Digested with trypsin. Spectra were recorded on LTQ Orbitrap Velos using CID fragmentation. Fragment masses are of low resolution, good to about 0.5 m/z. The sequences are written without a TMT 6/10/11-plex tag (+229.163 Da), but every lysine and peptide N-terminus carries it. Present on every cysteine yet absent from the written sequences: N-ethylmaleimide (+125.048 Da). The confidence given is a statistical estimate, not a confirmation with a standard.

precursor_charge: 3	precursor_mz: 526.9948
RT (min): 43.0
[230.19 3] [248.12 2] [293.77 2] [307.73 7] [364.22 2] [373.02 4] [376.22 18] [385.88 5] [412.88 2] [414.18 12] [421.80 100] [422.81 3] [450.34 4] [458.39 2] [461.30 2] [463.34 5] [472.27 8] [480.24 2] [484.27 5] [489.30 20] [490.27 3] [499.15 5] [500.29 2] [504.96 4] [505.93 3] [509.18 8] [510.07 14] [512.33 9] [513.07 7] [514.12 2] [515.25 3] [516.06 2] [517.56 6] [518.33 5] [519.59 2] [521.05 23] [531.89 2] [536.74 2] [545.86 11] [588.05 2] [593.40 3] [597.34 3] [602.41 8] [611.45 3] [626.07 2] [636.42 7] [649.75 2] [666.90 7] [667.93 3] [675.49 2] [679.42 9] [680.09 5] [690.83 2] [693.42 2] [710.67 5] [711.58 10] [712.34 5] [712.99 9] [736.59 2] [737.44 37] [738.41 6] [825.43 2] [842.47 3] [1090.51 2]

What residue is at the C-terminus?
That is lysine (K).

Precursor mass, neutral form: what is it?
Neutral mass: 1577.963 Da; formula: (m/z − 1.00728) × 3.

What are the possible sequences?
{"RVEIDTFIK": "confident"}

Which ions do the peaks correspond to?
y1: 376.22
y2: 489.30
y3: 636.42
y4: 737.44
b3++: 307.73
b4++: 364.22
b5: 842.47
b5++: 421.80
b7: 1090.51
b7++: 545.86
b8++: 602.41
b6++ or y2-NH3: 472.27
parent-H2O+++: 521.05
y2 isotope: 490.27
y4 isotope: 738.41

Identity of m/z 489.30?
The peak at m/z 489.30 is assigned to y2, which represents the last 2 residues (IK), charge 1+.

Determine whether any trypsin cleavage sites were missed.
Cleavage did not occur after R1; the total is 1.